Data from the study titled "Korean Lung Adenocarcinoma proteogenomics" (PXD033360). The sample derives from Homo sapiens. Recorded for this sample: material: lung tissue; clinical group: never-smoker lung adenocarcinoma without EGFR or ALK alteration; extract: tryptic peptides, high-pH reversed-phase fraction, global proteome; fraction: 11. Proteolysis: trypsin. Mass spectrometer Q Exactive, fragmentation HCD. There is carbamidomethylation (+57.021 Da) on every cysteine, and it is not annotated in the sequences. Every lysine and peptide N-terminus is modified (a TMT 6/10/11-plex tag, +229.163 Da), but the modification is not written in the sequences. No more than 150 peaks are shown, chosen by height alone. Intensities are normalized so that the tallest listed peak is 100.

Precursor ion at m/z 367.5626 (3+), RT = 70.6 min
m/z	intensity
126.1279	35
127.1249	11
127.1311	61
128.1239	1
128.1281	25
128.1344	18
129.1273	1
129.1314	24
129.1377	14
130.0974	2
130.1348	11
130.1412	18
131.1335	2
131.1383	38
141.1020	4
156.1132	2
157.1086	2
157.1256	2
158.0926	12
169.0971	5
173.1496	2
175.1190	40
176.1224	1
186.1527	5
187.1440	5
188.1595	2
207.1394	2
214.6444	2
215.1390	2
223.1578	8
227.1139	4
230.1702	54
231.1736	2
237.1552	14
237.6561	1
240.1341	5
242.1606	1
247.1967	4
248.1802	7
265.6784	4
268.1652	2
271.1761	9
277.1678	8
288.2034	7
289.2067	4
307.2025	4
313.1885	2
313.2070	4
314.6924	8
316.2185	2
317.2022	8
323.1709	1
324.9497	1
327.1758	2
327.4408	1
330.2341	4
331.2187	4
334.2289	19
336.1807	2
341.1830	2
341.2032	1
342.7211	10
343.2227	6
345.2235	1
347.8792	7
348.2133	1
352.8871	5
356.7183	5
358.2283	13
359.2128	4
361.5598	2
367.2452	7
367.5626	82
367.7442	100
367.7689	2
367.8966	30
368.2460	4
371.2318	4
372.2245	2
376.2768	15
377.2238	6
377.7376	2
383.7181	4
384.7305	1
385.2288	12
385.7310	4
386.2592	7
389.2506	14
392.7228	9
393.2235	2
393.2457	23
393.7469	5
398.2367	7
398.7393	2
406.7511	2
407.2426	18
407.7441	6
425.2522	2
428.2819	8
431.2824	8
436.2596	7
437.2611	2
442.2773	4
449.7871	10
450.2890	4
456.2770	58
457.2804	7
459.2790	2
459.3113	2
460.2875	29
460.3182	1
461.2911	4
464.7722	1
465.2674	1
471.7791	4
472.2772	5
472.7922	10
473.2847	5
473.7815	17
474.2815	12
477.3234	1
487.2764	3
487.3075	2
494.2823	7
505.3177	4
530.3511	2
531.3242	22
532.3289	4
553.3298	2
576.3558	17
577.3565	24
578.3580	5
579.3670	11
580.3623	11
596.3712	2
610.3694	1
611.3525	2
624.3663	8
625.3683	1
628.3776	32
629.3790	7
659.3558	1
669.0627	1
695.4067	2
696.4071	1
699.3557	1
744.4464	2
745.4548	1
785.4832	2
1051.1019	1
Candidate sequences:
- SRPAATLR: 0.99
Modifications: only the fixed ones | Chemical formula: C44[13C]4H86N15[15N]O13 | Theoretical neutral mass: 1099.6665 Da | Matched intensity: 59% | Protein: Cell adhesion molecule 4 (CADM4, Q8NFZ8) | Residues: 150-157 | Organism: Homo sapiens | Residues whose order the peaks leave open: none
Explained peaks: precursor+++ 367.5626, reporter ion 127.1311, b2-NH3 456.2770, intact tag 230.1702, y1 175.1190, reporter ion 131.1383, reporter ion 126.1279, y6 628.3776, precursor+++ isotope 367.8966, y4 460.2875, reporter ion 128.1281, reporter ion 129.1314, y5 531.3242, reporter ion 128.1344, b6++ 407.2426, reporter ion 130.1412, b2++ 237.1552, y3 389.2506, reporter ion 129.1377, y1-NH3 158.0926, reporter ion 130.1348, reporter ion 127.1249, y2-NH3 271.1761, b3-NH3++ 277.1678, b4-NH3 624.3663, y6++ 314.6924, b1 317.2022, b2-NH3 isotope 457.2804, y2 288.2034, y6 isotope 629.3790, b6-H2O++ 398.2367, b6++ isotope 407.7441, TL-CO internal 187.1440, b5++ 356.7183, PA internal 169.0971, PAA internal 240.1341, y4 isotope 461.2911, y5 isotope 532.3289, y4-H2O 442.2773, PA-CO internal 141.1020, TL internal 215.1390, intact tag isotope 231.1736, y3-NH3 372.2245, y6-NH3 611.3525, b3-NH3 553.3298, precursor-H2O+++ 361.5598, b6-H2O++ isotope 398.7393, b5-NH3 695.4067, reporter ion 131.1335, PAAT internal 341.1830, y1-H2O 157.1086, y1 isotope 176.1224, b2++ isotope 237.6561, b4-NH3 isotope 625.3683, y6-H2O 610.3694, b5-NH3 isotope 696.4071, reporter ion 128.1239, reporter ion 129.1273